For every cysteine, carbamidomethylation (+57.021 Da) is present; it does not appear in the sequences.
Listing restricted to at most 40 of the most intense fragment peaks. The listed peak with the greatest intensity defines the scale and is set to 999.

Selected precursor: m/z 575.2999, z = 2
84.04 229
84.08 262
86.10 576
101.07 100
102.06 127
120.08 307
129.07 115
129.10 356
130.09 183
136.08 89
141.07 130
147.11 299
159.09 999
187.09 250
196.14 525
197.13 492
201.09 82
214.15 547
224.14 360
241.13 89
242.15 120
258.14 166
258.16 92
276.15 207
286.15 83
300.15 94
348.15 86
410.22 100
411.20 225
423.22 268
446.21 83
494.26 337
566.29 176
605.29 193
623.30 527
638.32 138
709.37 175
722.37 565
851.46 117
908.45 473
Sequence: QLWVEAFEK
Posterior probability: 0.99
Also possible: none
Modifications: none; Chemical formula: C55H80N12O15; Theoretical neutral mass: 1148.5866 Da; Mass error: -1.2 ppm; Bond coverage: 7 of 8; Organism: Streptococcus mutans; Order not fixed by the main ion series: Q1-L2
Fragment assignments: 84.04 -> imm E-H2O; 84.08 -> imm K-NH3; 86.10 -> imm L/I; 101.07 -> a1; 102.06 -> imm E; 120.08 -> imm F; 129.10 -> y1-H2O; 130.09 -> y1-NH3; 147.11 -> y1; 159.09 -> imm W; 201.09 -> int(EA); 214.15 -> a2; 224.14 -> b2-H2O; 242.15 -> b2; 258.14 -> y2-H2O; 258.16 -> int(WV-CO); 276.15 -> y2; 286.15 -> int(WV); 300.15 -> int(VEA); 348.15 -> int(EAF); 410.22 -> b3-H2O; 411.20 -> b3-NH3; 423.22 -> y3; 446.21 -> y7-NH3(2+); 494.26 -> y4; 566.29 -> precursor-H2O(2+); 605.29 -> y5-H2O; 623.30 -> y5; 638.32 -> b5-H2O; 709.37 -> b6-H2O; 722.37 -> y6; 908.45 -> y7

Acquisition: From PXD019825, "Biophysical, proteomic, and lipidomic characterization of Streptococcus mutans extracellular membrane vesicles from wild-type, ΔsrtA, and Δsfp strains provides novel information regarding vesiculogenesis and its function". Organism of origin: Streptococcus mutans serotype C. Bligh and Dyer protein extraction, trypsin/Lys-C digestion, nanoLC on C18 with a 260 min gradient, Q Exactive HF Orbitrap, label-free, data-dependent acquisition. The sample: material: cytoplasmic membrane; medium: Terleckyj defined medium; genotype: wild type. The protease here was trypsin. MS used: Q Exactive HF.